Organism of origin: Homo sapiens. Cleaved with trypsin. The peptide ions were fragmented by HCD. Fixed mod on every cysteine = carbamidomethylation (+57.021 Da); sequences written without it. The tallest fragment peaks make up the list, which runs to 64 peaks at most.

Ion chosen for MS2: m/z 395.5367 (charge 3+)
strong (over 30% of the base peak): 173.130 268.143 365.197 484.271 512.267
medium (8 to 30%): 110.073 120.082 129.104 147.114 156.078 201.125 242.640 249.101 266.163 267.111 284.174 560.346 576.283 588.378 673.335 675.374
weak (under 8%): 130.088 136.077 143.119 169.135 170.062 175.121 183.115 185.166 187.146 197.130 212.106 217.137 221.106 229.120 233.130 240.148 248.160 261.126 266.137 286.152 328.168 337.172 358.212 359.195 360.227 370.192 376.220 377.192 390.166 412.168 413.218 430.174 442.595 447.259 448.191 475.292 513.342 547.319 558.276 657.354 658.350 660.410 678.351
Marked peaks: 512.267: b4; 484.271: a4; 268.143: b2; 365.197: b3; 120.082: Imm-F; 576.283: y4; 249.101: internal-EH-H2O; 284.174: y2; 266.163: y2-H2O; 129.104: y1-H2O; 110.073: Imm-H; 673.335: y5; 267.111: internal-EH; 147.114: y1; 430.174: internal-YEH; 130.088: y1-NH3; 233.130: internal-PY-CO; 136.077: Imm-Y; 240.148: a2; 337.172: y5++; 413.218: y3; 558.276: y4-H2O; 328.168: y5-H2O++; 412.168: internal-YEH-H2O; 261.126: internal-PY
Shortlist:
1) [Gln->pyro-Glu]-QRPFPYEHK	99%
Modified residues: cyclisation to pyroglutamate on the N-terminus
Molecular formula: C56H77N15O14
Matched intensity: 64%
Protein match: Protein ARMCX6 (ARMCX6, Q7L4S7)
Residues: 102-110
Organism: Homo sapiens
Observed mass: 1183.588 Da
Order not shown by the fragments: Q1-R2